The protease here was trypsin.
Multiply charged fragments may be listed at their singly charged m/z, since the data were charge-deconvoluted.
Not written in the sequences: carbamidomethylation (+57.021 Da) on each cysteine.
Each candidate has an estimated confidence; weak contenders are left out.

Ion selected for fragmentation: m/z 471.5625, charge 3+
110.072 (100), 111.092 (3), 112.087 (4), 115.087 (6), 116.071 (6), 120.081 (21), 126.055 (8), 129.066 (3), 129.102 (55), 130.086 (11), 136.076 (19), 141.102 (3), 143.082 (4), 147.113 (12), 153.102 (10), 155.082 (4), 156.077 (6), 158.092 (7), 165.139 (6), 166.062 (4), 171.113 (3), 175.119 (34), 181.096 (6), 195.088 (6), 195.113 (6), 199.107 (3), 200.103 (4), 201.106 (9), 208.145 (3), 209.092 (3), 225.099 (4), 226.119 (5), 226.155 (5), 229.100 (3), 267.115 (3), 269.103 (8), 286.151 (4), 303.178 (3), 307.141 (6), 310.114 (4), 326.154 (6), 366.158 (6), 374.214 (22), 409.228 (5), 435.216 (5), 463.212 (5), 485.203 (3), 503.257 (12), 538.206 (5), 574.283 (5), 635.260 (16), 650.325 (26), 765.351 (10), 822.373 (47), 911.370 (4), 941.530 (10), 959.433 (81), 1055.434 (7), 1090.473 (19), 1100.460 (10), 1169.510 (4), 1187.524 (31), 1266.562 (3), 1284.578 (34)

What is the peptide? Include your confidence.
* KPPMHGDFEAQR (confident, 99%)

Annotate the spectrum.
H immonium (110.072) | y(8) (959.433) | y(7) (822.373) | y(1) (175.119) | y(11) (1284.578) | y(10) (1187.524) | y(5) (650.325) | y(3) (374.214) | F immonium (120.081) | y(9) (1090.473) | internal-PPMHGD (635.260) | y(4) (503.257) | y(6) (765.351) | b(3)-H2O++ (153.102) | internal-PM-CO (201.106) | y(1)-NH3 (158.092) | internal-PPM (326.154) | internal-HG (195.088) | internal-PP (195.113) | internal-PMH (366.158) | b(5)-NH3 (574.283) | internal-PPMH (463.212) | internal-PMHGD (538.206) | b(2) (226.155) | R-NH3 immonium (112.087) | y(10)-H2O (1169.510) | y(2)-NH3 (286.151) | internal-HGD (310.114) | internal-AQ (200.103) | y(2) (303.178) | y(11)-H2O (1266.562) | b(2)-H2O (208.145) | internal-PM (229.100)

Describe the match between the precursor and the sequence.
Calculated m/z 471.5628 implies an error of -0.7 ppm.

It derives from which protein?
Alpha-1,3-glucosyltransferase (LOC118274450, A0A9R0DC41, Spodoptera frugiperda), residues 41 to 52.

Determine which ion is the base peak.
m/z 110.072 is labelled H immonium, which refers to the immonium ion of histidine.

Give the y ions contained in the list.
y1, y2, y3, y4, y5, y6, y7, y8, y9, y10 and y11.